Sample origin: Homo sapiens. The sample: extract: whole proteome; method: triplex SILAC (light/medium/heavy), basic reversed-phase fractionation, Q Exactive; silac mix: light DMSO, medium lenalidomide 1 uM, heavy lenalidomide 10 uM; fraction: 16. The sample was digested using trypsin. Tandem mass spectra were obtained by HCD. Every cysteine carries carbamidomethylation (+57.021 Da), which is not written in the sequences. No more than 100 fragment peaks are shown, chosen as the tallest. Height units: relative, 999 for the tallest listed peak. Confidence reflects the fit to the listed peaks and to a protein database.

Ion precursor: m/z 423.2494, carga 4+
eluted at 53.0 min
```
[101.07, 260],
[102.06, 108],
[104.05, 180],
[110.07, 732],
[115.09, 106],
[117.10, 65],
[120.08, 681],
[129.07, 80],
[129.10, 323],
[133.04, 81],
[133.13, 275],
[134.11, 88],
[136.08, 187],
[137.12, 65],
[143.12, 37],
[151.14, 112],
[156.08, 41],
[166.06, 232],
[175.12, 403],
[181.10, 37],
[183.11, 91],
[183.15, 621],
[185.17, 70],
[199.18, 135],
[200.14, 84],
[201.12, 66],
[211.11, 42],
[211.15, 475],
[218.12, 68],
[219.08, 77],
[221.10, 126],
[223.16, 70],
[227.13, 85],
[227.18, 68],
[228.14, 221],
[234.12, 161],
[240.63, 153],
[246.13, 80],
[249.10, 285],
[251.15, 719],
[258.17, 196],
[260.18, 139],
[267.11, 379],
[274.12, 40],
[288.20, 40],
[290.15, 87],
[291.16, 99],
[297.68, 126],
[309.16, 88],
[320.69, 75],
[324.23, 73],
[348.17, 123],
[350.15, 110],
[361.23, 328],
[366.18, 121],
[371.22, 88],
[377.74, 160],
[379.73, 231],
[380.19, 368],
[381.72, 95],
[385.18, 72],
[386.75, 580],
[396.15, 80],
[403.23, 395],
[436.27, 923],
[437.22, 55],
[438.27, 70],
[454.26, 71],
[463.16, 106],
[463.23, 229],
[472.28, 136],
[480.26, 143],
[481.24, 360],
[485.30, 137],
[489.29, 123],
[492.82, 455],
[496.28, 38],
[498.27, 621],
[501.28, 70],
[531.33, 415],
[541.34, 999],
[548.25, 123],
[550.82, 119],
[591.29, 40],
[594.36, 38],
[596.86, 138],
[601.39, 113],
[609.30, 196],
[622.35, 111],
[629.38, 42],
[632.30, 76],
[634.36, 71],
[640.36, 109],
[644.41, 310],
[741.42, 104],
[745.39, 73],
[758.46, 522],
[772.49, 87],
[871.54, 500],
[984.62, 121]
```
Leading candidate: IHETQPLLNLKLDR, 99%
Elemental formula: C75H128N22O22
Calculated monoisotopic mass: 1688.9574 Da
Error: +6.6 ppm
Bonds covered: 12 of 13
Protein's organism: Homo sapiens
Observed mass: 1688.968 Da
Assigned peaks: 175.12 -> y1; 290.15 -> y2; 403.23 -> y3; 531.33 -> y4; 644.41 -> y5; 758.46 -> y6; 379.73 -> y6++; 871.54 -> y7; 436.27 -> y7++; 984.62 -> y8; 492.82 -> y8++; 541.34 -> y9++; 361.23 -> y9+++; 251.15 -> b2; 380.19 -> b3; 481.24 -> b4; 609.30 -> b5; 741.42 -> y6-NH3; 371.22 -> y6-NH3++; 596.86 -> y10-NH3++; 463.23 -> b4-H2O; 591.29 -> b5-H2O; 223.16 -> a2; 183.15 -> internal PL-CO; 199.18 -> internal LL-CO; 200.14 -> internal LN-CO; 211.15 -> internal PL; 227.18 -> internal LL; 228.14 -> internal LN; 249.10 -> internal HE-H2O; 267.11 -> internal HE; 324.23 -> internal PLL; 438.27 -> internal PLLN; 101.07 -> imm. Q; 102.06 -> imm. E; 110.07 -> imm. H